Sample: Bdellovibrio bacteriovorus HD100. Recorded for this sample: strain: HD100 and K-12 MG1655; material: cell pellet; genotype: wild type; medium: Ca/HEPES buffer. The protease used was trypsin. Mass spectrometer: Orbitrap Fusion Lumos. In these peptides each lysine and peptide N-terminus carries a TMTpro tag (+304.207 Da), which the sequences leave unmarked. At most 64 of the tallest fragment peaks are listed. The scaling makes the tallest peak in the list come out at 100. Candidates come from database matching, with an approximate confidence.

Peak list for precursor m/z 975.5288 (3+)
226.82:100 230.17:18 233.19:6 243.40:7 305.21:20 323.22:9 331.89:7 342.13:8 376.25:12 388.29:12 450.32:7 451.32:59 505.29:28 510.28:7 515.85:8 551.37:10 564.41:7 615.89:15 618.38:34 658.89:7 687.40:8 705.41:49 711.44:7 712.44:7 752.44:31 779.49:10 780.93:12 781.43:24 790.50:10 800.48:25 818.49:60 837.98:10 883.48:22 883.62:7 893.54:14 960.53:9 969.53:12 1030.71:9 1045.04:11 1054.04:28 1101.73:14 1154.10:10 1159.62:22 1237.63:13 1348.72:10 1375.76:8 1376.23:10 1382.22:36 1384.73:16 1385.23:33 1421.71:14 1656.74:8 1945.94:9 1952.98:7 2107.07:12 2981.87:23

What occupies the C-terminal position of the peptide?
Lysine, K.

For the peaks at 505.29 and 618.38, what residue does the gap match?
Subtraction gives 113.09, which matches the residue mass of leucine or isoleucine (L/I) (113.08).

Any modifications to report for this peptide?
No, none to report.

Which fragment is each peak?
451.32: y1 +K
883.62: y2 +K
515.85: y3++ +F
1101.73: y4 +A
551.37: y4++
615.89: y5++ +E
752.44: y8++ +GSE
883.48: y10++ +FD
2107.07: y13 +PED
1054.04: y13++
1154.10: y15++ +SL
376.25: b1 +A
505.29: b2 +E
618.38: b3 +L
705.41: b4 +S
818.49: b5 +L
1159.62: b8 +PED
1421.71: b10 +FD
1237.63: b17++
1045.04: y13-H2O++
687.40: b4-H2O
800.48: b5-H2O
790.50: a5
969.53: precursor-H2O+++
342.13: int PED
305.21: tag ion

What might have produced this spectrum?
1. AELSLPEDFDGSEEAFKK	almost certain, 99%

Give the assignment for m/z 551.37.
The ion y4++ accounts for m/z 551.37: the last 4 residues (AFKK), charge 2+.

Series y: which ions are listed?
y1, y2, y3, y4, y5, y8, y10, y13 and y15.

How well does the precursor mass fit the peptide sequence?
m/z calculated: 975.5285. Resulting error: +0.3 ppm.